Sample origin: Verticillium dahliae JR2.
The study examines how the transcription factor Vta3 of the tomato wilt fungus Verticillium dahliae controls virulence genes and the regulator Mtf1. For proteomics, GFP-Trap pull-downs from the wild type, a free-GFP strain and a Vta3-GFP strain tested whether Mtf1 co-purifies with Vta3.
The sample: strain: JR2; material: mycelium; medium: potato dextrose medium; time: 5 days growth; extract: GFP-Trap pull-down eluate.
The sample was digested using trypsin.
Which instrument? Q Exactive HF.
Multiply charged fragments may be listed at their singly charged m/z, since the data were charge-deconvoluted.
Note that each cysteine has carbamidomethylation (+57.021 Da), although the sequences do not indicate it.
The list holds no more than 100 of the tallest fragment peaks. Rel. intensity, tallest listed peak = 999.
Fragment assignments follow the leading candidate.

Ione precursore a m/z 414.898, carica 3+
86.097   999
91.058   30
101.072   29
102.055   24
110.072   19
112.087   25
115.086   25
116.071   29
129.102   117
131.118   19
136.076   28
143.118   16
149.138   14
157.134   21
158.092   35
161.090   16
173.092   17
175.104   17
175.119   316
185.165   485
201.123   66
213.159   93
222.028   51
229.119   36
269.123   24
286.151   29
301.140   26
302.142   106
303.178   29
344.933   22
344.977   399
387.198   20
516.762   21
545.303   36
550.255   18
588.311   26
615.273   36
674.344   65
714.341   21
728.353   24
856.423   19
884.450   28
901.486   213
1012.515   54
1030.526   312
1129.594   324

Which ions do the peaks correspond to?
86.097,L/I immonium
101.072,Q immonium
102.055,E immonium
112.087,R-17 immonium
158.092,y1-17
175.119,y1
185.165,a2
201.123,int(VE-28)
213.159,b2
229.119,int(VE)
286.151,y2-17
303.178,y2
545.303,y4
674.344,y5
884.450,y7-17
901.486,y7
1012.515,y8-18
1030.526,y8
1129.594,y9

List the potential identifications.
IVEAREELQR
Chance of being right: 0.99

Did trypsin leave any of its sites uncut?
The sequence shows 1: after R5.